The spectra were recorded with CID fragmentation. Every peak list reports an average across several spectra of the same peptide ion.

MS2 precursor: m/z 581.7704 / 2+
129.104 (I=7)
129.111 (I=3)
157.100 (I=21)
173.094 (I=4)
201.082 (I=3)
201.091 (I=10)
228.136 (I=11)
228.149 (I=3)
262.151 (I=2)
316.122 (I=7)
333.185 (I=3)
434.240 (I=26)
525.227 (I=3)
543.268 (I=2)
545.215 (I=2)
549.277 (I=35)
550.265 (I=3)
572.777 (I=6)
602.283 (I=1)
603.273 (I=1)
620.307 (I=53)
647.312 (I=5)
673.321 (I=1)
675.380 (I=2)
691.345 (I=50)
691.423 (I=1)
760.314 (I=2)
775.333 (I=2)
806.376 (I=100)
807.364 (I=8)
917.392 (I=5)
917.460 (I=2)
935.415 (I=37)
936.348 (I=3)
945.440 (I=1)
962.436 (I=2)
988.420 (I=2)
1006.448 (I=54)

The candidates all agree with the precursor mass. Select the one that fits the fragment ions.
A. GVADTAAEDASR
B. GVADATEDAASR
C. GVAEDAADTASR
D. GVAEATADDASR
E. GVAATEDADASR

C, which is GVAEDAADTASR. Looking at matched b and y ions, we get 7 for A, 7 for B, 12 for C, 8 for D and 7 for E.

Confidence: very high, 99%
Fragment assignments: 262.151 (y(2)), 333.185 (y(3)), 434.240 (y(4)), 549.277 (y(5)), 620.307 (y(6)), 691.345 (y(7)), 806.376 (y(8)), 935.415 (y(9)), 1006.448 (y(10)), 157.100 (b(2)), 228.136 (b(3)), 988.420 (b(11)), 602.283 (y(6)-H2O), 603.273 (y(6)-NH3), 673.321 (y(7)-H2O), 917.392 (y(9)-H2O), 525.227 (b(6)-H2O), 129.104 (a(2)), 572.777 (precursor-H2O²⁺), 173.094 (int(TA)), 201.091 (int(AE)), 316.122 (int(AED))